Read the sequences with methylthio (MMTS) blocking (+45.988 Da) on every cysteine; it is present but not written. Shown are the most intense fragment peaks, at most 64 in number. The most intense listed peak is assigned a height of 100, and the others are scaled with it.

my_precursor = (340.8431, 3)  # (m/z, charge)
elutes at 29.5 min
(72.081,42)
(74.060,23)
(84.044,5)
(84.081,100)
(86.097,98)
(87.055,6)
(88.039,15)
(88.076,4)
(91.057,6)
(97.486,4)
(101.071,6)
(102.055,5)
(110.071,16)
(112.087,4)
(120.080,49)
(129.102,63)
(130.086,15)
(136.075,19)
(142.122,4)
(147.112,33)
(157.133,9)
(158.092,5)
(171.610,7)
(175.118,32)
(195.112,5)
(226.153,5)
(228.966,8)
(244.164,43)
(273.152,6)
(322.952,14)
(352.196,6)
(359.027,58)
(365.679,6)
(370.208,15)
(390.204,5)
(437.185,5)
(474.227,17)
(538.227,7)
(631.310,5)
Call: KGSPLTM(ox)DR
Estimated confidence: 99%
Modified residues: oxidation on M7; Formula: C41H73N13O15S; Monoisotopic mass: 1019.5070 Da; Error: +0.5 ppm; Share of listed intensity explained: 44%; Bonds covered: 5 of 8; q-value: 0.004; Organism: Saccharomyces cerevisiae
Labelled peaks: 74.060 imm(T), 84.081 imm(K-NH3), 86.097 imm(L/I), 88.039 imm(D), 112.087 imm(R-NH3), 158.092 y1-NH3, 175.118 y1, 273.152 b3, 352.196 b4-H2O, 365.679 y6-H2O^2, 370.208 b4, 437.185 y3, 474.227 y4-CH4SO, 538.227 y4

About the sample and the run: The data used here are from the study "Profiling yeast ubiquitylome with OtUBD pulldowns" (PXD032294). Sample species: Saccharomyces cerevisiae. Sample conditions: material: whole cell lysate, affinity pulldown eluate; medium: YPD; time: mid-exponential phase. Proteolysis: trypsin. Note that the instrument was Q Exactive.